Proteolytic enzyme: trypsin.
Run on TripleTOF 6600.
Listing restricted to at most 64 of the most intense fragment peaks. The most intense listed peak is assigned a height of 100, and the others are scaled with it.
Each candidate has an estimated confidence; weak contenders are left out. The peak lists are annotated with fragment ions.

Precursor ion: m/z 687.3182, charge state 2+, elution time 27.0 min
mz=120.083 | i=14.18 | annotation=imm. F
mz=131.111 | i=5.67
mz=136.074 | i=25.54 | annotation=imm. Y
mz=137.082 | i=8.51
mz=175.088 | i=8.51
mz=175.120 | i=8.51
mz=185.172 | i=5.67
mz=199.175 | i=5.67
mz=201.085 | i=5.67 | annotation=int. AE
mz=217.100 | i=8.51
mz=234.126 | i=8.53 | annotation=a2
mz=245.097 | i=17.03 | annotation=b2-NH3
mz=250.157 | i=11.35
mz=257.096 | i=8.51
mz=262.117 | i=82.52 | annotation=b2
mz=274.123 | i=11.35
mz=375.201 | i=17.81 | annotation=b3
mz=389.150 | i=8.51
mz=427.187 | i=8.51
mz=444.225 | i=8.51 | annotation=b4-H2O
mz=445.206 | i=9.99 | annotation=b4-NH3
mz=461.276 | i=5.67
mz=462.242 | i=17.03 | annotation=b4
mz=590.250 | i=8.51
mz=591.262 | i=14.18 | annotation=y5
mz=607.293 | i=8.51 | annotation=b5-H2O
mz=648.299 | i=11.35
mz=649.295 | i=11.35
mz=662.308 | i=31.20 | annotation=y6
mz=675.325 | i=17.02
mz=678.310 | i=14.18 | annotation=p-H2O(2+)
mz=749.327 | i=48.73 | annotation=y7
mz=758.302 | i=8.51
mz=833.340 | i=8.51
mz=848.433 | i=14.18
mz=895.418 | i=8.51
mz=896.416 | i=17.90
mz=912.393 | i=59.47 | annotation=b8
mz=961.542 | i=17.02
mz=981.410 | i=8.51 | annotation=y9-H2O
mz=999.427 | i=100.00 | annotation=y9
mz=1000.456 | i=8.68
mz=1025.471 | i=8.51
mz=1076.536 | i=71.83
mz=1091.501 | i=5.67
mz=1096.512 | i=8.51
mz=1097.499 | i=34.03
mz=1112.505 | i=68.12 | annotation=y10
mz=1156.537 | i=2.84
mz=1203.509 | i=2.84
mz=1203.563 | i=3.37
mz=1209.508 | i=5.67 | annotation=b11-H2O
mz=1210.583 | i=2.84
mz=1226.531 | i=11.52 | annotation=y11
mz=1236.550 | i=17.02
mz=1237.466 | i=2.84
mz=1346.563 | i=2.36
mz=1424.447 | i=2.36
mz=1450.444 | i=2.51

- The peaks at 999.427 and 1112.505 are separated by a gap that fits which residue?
  Spacing 113.078 -> leucine or isoleucine (L/I), residue mass 113.084.

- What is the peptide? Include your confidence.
  - FNLSYSAEDEAK (almost certain)

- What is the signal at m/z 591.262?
  The peak at m/z 591.262 comes from y5, that is, the last 5 residues (EDEAK), charge 1+.

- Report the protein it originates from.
  threonine--tRNA ligase (CEY00_Acc32831, A0A2R6P3L3), residues 583 to 594 (shared; other genes: 1).

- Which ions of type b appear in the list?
  b2, b3, b4 and b8.